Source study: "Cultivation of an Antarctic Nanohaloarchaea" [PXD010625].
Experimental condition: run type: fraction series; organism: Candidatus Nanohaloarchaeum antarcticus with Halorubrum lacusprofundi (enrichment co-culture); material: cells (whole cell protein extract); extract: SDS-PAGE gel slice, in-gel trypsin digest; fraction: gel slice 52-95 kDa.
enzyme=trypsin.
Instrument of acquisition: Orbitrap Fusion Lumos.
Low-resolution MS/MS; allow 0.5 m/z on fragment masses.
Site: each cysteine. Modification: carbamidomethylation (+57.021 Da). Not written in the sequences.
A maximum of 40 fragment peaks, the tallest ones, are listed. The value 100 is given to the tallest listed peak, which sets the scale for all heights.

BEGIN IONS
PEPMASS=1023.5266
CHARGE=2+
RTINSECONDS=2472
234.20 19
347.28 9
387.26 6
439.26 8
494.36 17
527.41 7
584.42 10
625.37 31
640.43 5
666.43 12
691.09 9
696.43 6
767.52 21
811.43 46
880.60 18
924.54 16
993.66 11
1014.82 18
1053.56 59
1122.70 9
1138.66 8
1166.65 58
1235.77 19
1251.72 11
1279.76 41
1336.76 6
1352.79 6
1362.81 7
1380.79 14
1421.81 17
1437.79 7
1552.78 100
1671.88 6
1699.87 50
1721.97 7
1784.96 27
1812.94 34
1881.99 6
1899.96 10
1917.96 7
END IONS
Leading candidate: [-17.0265]-QRLEDADIEILTGDFISK (0.99)
Precursor error: +3.4 ppm
Intensity explained: 95%
Backbone bonds with an ion: 13 of 17
Residues whose order the peaks leave open: Q1-D5
Peaks accounted for: b14 (1552.78), b9 (1053.56), b10 (1166.65), b15 (1699.87), b7 (811.43), b11 (1279.76), b16 (1812.94), b5 (625.37), a16 (1784.96), y7 (767.52), y11 (1235.77), y2 (234.20), y8 (880.60), precursor-H2O^2 (1014.82), y4 (494.36), y13 (1421.81), b8 (924.54), b12 (1380.79), y6 (666.43), y9 (993.66), a11 (1251.72), b17 (1899.96), y3 (347.28), y10 (1122.70), b12^2 (691.09), a10 (1138.66), b13 (1437.79), b9^2 (527.41), b12-H2O (1362.81), y17-NH3 (1917.96), a15 (1671.88), b6 (696.43), a12 (1352.79), b17-H2O (1881.99), b11^2 (640.43)